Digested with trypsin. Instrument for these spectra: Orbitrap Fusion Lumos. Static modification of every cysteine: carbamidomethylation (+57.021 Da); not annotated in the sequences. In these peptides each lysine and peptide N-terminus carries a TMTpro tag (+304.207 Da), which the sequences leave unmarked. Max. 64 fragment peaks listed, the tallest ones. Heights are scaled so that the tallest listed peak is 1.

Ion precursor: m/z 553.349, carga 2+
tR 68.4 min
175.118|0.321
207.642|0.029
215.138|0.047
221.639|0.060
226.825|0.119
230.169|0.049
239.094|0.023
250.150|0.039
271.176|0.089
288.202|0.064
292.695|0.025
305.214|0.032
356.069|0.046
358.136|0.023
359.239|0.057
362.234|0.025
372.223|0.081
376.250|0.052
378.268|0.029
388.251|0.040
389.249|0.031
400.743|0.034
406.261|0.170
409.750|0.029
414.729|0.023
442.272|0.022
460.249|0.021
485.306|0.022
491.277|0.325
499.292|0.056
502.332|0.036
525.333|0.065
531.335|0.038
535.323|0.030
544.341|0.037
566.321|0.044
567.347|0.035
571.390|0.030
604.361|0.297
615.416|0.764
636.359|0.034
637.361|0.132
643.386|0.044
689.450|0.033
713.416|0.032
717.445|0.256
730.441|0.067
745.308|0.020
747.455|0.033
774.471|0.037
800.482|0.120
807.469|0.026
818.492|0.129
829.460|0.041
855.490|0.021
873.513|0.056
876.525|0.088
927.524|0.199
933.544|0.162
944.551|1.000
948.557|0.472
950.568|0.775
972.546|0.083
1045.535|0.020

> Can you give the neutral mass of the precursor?
In daltons, 1104.683, from (m/z − 1.00728) × 2.

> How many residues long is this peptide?
7 amino acid residues.

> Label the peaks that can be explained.
y1 175.118, y2 288.202, y3 389.249, y4 502.332, y5 615.416, y6 730.441, b1 376.250, b2 491.277, b3 604.361, b4 717.445, b5 818.492, y2-NH3 271.176, y3-NH3 372.223, y4-NH3 485.306, y6-NH3 713.416, b5-H2O 800.482, a4 689.450, p-H2O++ 544.341, cleaved tag 305.214

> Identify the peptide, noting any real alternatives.
1) ADLLTLR (secure)

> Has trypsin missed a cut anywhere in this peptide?
Zero missed sites.

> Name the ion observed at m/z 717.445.
Peak at m/z 717.445, assigned b4: the first 4 residues (ADLL), charge 1+.

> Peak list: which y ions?
y1, y2, y3, y4, y5 and y6.